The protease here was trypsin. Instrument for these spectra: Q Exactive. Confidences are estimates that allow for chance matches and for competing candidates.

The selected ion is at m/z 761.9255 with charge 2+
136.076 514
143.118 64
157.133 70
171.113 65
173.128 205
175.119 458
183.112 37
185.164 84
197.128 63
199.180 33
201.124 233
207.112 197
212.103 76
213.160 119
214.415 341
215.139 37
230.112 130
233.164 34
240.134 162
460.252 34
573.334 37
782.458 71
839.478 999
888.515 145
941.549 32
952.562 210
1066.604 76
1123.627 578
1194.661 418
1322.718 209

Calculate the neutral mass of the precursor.
1521.836 Da = 2 × (m/z − 1.00728).

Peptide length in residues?
The peptide is 15 residues long.

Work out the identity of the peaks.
{"175.119": "y1", "782.458": "y6", "839.478": "y7", "952.562": "y8", "1066.604": "y9", "1123.627": "y10", "1194.661": "y11", "1322.718": "y13", "201.124": "b2", "183.112": "b2-H2O", "240.134": "b3-H2O", "173.128": "a2", "143.118": "internal-IG-CO", "171.113": "internal-IG", "212.103": "internal-TGA-H2O", "230.112": "internal-TGA", "136.076": "immonium Y"}

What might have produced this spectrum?
VTGAAGNIGYALLFR [99%]

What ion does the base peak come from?
Identity of m/z 839.478: y7 - the last 7 residues (GYALLFR), charge 1+.

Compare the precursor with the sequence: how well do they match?
Taking 761.9225 as the calculated m/z, the error equals +4.0 ppm.

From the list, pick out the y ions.
y1, y6, y7, y8, y9, y10, y11 and y13.